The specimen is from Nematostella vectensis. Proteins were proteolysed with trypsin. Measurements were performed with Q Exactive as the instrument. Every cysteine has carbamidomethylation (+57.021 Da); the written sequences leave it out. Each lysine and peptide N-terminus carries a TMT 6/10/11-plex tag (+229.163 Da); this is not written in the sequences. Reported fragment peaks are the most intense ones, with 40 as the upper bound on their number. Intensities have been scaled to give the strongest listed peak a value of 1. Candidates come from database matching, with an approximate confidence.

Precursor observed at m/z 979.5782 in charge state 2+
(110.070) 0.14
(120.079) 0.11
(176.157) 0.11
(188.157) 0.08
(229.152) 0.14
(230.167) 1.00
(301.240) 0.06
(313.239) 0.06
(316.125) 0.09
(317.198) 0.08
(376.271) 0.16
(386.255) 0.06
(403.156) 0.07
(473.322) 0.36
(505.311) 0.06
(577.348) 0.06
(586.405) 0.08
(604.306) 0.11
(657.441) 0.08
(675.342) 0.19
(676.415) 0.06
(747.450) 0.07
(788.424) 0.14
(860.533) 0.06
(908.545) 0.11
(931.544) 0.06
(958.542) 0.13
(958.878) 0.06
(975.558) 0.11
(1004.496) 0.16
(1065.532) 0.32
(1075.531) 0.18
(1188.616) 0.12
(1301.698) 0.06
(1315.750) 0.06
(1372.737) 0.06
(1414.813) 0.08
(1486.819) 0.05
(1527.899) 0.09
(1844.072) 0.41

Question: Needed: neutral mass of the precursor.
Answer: 1957.142 Da, obtained as 2 × (m/z − 1.00728).

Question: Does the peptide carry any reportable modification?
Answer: None to report.

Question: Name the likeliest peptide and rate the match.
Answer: STDAALTDAILAIKP
Assignment confidence: almost certain, 99%

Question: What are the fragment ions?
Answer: 473.32 = y2, 586.41 = y3, 657.44 = y4, 317.20 = b1, 604.31 = b4, 675.34 = b5, 788.42 = b6, 1004.50 = b8, 1075.53 = b9, 1188.62 = b10, 1301.70 = b11, 1372.74 = b12, 577.35 = y9-NH3++, 230.17 = cleaved tag